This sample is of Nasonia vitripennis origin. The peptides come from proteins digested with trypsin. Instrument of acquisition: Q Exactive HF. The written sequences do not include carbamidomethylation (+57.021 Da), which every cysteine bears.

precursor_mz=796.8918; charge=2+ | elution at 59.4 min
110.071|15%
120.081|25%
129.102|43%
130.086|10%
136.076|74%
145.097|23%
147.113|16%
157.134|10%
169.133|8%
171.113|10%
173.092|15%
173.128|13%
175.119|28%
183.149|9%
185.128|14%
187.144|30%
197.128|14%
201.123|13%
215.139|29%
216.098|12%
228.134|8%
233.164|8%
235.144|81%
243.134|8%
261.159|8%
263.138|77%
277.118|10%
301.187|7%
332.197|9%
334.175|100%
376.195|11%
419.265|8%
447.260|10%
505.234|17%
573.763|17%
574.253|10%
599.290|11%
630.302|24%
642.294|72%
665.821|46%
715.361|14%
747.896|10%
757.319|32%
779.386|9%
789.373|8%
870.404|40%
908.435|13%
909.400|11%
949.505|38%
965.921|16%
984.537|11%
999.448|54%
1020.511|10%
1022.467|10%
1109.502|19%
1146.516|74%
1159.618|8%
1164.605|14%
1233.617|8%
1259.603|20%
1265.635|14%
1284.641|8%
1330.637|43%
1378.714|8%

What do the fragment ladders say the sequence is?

The neutral mass calculated from the precursor m/z 796.8918 and charge 2+ is 1591.769 Da.

y ions read from the C-terminal end; the starting point is water plus a proton (19.018):
y1 175.119: +156.101 = R
y3 376.195: +201.076 = perhaps N + S (order unknown)
y4 505.234: +129.039 = E
y5 642.294: +137.060 = H
y6 757.319: +115.025 = D
y7 870.404: +113.085 = L/I
y8 999.448: +129.044 = E
y9 1146.516: +147.068 = F
y10 1259.603: +113.087 = L/I
y11 1330.637: +71.034 = A
Mass difference, last y ion to MH+: 262.14 = perhaps V + Y (order unknown)

The b ions, taken from the N-terminus, build up from a proton (1.007):
b2 263.138: +262.131 = perhaps V + Y (order unknown)
b3 334.175: +71.037 = A
b4 447.260: +113.085 = L/I

That gives {262.131}ALFELDHE{201.076}R; these steps do not settle the rest. L = Leu or Ile.

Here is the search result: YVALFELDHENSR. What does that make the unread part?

YV weighs 262.132, for the gap of 262.131.
NS weighs 201.075, for the gap of 201.076.
Total: 1591.763 Da calculated, 1591.769 Da from the precursor.

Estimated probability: 99%
Peak identities:
110.07 immonium H
120.08 immonium F
136.08 immonium Y
157.13 AL-CO internal
171.11 VA internal
175.12 y1
185.13 AL internal
215.14 EL-CO internal
233.16 LF-CO internal
235.14 a2
243.13 EL internal
261.16 LF internal
263.14 b2
277.12 FE internal
332.20 ALF internal
334.18 b3
376.20 y3
419.27 a4
447.26 b4
505.23 y4
573.76 y9 2+
630.30 y10 2+
642.29 y5
665.82 y11 2+
715.36 y12 2+
757.32 y6
870.40 y7
999.45 y8
1146.52 y9
1259.60 y10
1330.64 y11